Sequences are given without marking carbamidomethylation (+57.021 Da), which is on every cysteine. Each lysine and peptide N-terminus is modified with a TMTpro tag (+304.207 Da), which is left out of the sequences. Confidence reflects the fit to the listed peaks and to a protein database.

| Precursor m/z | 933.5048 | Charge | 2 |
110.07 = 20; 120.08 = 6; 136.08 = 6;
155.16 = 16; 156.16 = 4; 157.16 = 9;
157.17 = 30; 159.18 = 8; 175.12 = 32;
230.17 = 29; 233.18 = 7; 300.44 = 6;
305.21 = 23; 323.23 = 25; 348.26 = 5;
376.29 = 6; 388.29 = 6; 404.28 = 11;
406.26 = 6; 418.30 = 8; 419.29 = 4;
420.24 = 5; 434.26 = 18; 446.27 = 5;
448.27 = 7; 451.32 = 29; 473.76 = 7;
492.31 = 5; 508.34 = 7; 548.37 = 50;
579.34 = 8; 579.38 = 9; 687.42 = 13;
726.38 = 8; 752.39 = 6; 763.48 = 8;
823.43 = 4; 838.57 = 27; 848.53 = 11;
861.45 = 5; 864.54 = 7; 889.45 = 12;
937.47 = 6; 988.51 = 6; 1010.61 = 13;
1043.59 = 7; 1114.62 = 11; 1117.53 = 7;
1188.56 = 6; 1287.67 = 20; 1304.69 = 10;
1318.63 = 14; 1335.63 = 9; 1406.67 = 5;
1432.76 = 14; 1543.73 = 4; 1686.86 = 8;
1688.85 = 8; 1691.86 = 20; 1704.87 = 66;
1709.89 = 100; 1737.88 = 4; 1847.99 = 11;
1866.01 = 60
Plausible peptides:
  EQW(+3.99)ANLEQLSAIR	0.90
Modifications: oxidation to kynurenine on W3; Chemical formula: C75[13C]7H133N21[15N]2O26; Theoretical neutral mass: 1864.9968 Da; Mass error: -0.9 ppm; Explained intensity: 25%; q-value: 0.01; Protein match: Spectrin beta chain, non-erythrocytic 1 (SPTBN1, Q01082); Residues: 724-736; Residues whose order the peaks leave open: L6-E7, Q8-L9, S10-I12
Assignments: 175.12 y1 | 305.21 tag ion | 406.26 a1 | 434.26 b1 | 446.27 y4 | 687.42 y6 | 752.39 b3 | 823.43 b4 | 937.47 b5 | 1043.59 y9 | 1114.62 y10 | 1287.67 y11-NH3 | 1304.69 y11 | 1432.76 y12 | 1866.01 precursor

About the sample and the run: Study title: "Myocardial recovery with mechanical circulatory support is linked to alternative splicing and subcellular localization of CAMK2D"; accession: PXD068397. Derived from Homo sapiens. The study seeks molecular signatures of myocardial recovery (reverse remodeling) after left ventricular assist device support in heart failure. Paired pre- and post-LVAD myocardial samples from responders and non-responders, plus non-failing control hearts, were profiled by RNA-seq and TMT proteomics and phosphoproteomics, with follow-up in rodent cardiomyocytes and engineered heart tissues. Enzymatic digestion was performed using trypsin. For these measurements the instrument was Q Exactive HF-X. Fragment m/z values are singly charged equivalents where a charge could be assigned, and as recorded otherwise.